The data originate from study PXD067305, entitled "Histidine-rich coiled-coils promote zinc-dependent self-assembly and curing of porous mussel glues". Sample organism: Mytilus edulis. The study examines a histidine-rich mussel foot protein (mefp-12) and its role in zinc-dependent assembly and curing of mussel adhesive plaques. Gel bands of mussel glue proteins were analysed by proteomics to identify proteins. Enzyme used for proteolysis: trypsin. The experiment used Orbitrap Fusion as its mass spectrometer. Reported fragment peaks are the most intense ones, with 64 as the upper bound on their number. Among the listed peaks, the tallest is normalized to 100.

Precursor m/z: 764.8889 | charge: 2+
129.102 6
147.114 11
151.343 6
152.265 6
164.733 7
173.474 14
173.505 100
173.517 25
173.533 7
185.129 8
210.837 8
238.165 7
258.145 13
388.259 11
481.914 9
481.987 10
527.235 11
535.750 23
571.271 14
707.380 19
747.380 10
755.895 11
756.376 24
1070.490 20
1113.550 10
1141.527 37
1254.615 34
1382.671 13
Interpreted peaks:
1141.527  b10
1254.615  b11
756.376  b6
535.750  b9(2+)
1070.490  b9
707.380  y12(2+)
571.271  b10(2+)
1382.671  b12
258.145  y2-NH3
388.259  y3
527.235  b9-NH3(2+)
147.114  y1
755.895  precursor-H2O(2+)
185.129  AL internal
129.102  y1-H2O
Likeliest peptide: N(deam)RQLENENAALQK
Certainty: moderate, 75%
Lower-ranked matches: NRQLEN(deam)ENAALQK, very weak, 20%
From protein: Paramyosin (MEDL_24660, A0A8S3RM96)